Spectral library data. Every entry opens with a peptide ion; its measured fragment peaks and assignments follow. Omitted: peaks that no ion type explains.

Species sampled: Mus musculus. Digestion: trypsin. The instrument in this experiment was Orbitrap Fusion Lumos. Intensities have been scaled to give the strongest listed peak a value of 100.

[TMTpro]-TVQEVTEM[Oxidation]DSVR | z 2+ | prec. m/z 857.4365
158.09 ... 6 (y1-NH3), 175.12 ... 44 (y1), 257.16 ... 4 (y2-NH3), 274.19 ... 12 (y2), 305.21 ... 14 (intact tag), 343.21 ... 3 (y3-H2O), 344.19 ... 6 (y3-NH3), 357.18 ... 6 (internal VQE), 361.22 ... 100 (y3), 378.27 ... 9 (a1),
406.26 ... 38 (b1), 459.22 ... 5 (y4-NH3), 476.25 ... 12 (y4), 477.33 ... 5 (a2), 487.32 ... 5 (b2-H2O), 505.33 ... 23 (b2), 559.28 ... 18 (y5-CH4SO), 605.39 ... 5 (a3), 623.28 ... 4 (y5), 633.39 ... 20 (b3),
734.44 ... 5 (a4), 762.43 ... 30 (b4), 789.37 ... 7 (y7-CH4SO), 825.44 ... 18 (precursor-CH4SO++), 833.50 ... 3 (a5), 853.36 ... 3 (y7), 861.50 ... 21 (b5), 888.44 ... 12 (y8-CH4SO), 944.54 ... 6 (b6-H2O), 962.55 ... 11 (b6),
1017.48 ... 5 (y9-CH4SO), 1091.59 ... 7 (b7), 1145.54 ... 8 (y10-CH4SO), 1244.61 ... 10 (y11-CH4SO), 1289.65 ... 5 (b9-CH4SO)
Conf.: 99%

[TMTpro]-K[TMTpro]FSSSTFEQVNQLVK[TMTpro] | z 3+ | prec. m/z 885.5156
120.08 ... 4 (Imm-F), 214.12 ... 4 (internal VN), 243.11 ... 8 (internal NQ), 305.21 ... 26 (intact tag), 342.18 ... 5 (internal QVN), 356.19 ... 6 (internal NQL), 451.32 ... 100 (y1), 529.83 ... 6 (b4++), 550.39 ... 53 (y2), 573.34 ... 8 (b5++),
614.86 ... 7 (b6-H2O++), 663.47 ... 31 (y3), 737.52 ... 8 (b1), 773.52 ... 5 (y4-H2O), 791.53 ... 9 (y4), 888.54 ... 5 (y5-NH3), 905.57 ... 22 (y5), 971.62 ... 5 (b3), 1004.64 ... 9 (y6), 1132.70 ... 4 (y7),
1145.68 ... 4 (b5), 1246.73 ... 18 (b6), 1365.80 ... 7 (a7), 1375.78 ... 6 (b7-H2O), 1393.79 ... 19 (b7), 1494.84 ... 10 (a8), 1522.84 ... 52 (b8), 1622.90 ... 11 (a9), 1650.90 ... 63 (b9), 1749.96 ... 13 (b10),
1864.01 ... 10 (b11), 1992.07 ... 10 (b12)
Conf.: 99%

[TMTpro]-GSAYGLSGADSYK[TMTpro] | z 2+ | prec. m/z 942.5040
305.21 ... 72 (intact tag), 362.24 ... 46 (b1), 421.27 ... 17 (a2), 449.27 ... 32 (b2), 451.32 ... 100 (y1), 492.31 ... 21 (a3), 520.31 ... 75 (b3), 655.38 ... 26 (a4), 682.86 ... 25 (y10++), 683.37 ... 60 (b4),
701.41 ... 85 (y3), 740.39 ... 63 (b5), 816.44 ... 20 (y4), 825.48 ... 24 (a6), 853.47 ... 39 (b6), 933.99 ... 24 (precursor-NH3++), 1031.53 ... 34 (y7), 1068.56 ... 17 (b9), 1183.59 ... 35 (b10)
Conf.: 99%

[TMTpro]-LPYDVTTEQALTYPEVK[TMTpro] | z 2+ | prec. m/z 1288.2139
233.13 ... 2 (internal PY-CO), 261.12 ... 2 (internal PY), 305.21 ... 26 (intact tag), 326.17 ... 3 (internal PEV), 376.15 ... 16 (internal PYD), 390.30 ... 31 (a1), 418.30 ... 100 (b1), 451.32 ... 33 (y1), 475.22 ... 6 (internal PYDV), 515.35 ... 3 (b2),
550.39 ... 16 (y2), 576.27 ... 7 (internal PYDVT), 650.42 ... 4 (a3), 677.32 ... 3 (internal PYDVTT), 678.42 ... 6 (b3), 776.48 ... 91 (y4), 793.44 ... 34 (b4), 892.51 ... 10 (b5), 939.55 ... 17 (y5), 993.56 ... 8 (b6),
1040.59 ... 14 (y6), 1153.68 ... 3 (y7), 1223.65 ... 7 (b8), 1351.70 ... 8 (b9), 1422.73 ... 5 (b10), 1618.85 ... 3 (b12-H2O)
Conf.: 99%

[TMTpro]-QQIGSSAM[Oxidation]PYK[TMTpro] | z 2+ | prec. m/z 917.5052
305.21 ... 27 (intact tag), 405.28 ... 7 (a1), 433.27 ... 28 (b1), 451.32 ... 100 (y1), 533.33 ... 6 (a2), 561.33 ... 30 (b2), 614.38 ... 5 (y2), 646.42 ... 10 (a3), 674.41 ... 18 (b3), 711.44 ... 49 (y3),
731.44 ... 10 (b4), 790.47 ... 3 (a5), 794.47 ... 15 (y4-CH4SO), 818.47 ... 8 (b5), 887.50 ... 3 (b6-H2O), 905.50 ... 7 (b6), 908.50 ... 3 (precursor-H2O++), 948.54 ... 6 (a7), 952.54 ... 6 (y6-CH4SO), 958.52 ... 6 (b7-H2O),
976.54 ... 15 (b7), 1039.57 ... 4 (y7-CH4SO), 1059.58 ... 15 (b8-CH4SO), 1096.59 ... 12 (y8-CH4SO), 1123.57 ... 6 (b8), 1160.58 ... 3 (y8), 1209.68 ... 4 (y9-CH4SO), 1319.69 ... 4 (b10-CH4SO), 1337.73 ... 3 (y10-CH4SO)
Conf.: 99%

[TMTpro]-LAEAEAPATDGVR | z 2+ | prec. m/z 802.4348
112.09 ... 3 (Imm-R-NH3), 157.10 ... 2 (internal GV), 158.09 ... 4 (y1-NH3), 175.12 ... 30 (y1), 270.15 ... 3 (internal PAT), 272.12 ... 2 (internal AEA), 274.10 ... 2 (internal TDG), 305.21 ... 16 (intact tag), 314.18 ... 5 (y3-NH3), 331.21 ... 100 (y3),
385.17 ... 5 (internal PATD), 390.30 ... 20 (a1), 418.30 ... 56 (b1), 442.19 ... 2 (internal PATDG), 446.24 ... 4 (y4), 489.34 ... 11 (b2), 541.26 ... 4 (internal PATDGV), 547.28 ... 2 (y5), 590.39 ... 3 (a3), 618.38 ... 13 (b3),
689.42 ... 9 (b4), 698.35 ... 7 (y7-NH3), 715.37 ... 12 (y7), 786.41 ... 27 (y8), 790.46 ... 2 (a5), 818.46 ... 20 (b5), 889.50 ... 22 (b6), 897.44 ... 3 (y9-H2O), 915.45 ... 5 (y9), 986.49 ... 19 (y10),
1115.54 ... 8 (y11), 1186.57 ... 21 (y12), 1273.66 ... 6 (b10)
Conf.: 99%